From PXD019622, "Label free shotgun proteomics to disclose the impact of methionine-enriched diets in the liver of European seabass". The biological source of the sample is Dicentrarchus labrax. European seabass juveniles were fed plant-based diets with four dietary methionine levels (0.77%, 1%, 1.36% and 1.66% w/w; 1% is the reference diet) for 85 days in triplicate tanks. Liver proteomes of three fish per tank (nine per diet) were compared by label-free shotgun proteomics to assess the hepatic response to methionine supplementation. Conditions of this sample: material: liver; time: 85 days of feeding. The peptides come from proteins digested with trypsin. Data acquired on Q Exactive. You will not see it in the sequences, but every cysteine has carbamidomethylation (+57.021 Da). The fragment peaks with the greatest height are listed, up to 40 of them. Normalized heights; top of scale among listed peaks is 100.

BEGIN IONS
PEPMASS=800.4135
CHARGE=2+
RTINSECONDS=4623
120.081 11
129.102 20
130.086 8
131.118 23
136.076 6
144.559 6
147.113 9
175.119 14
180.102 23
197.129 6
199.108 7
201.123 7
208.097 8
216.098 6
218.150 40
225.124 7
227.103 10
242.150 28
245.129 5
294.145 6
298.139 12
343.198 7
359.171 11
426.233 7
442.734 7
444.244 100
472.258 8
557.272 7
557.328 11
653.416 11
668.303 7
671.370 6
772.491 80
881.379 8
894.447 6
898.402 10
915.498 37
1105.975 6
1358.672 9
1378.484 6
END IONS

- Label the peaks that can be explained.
  444.244: y4
218.150: y2
915.498: y8
242.150: b2
129.102: y1-H2O
298.139: int PEA
557.328: y5
359.171: int NPF
120.081: F immonium
227.103: int PE
1358.672: y12
147.113: y1
130.086: y1-NH3
472.258: int PFNI
668.303: b6-NH3
201.123: y2-NH3
199.108: int PE-CO
426.233: y4-H2O
225.124: b2-NH3
343.198: b3
216.098: int TN
671.370: y6
245.129: int PF

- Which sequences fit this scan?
  LQTNNNPFNIPEAK
How sure: 99%

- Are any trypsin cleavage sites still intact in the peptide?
  None.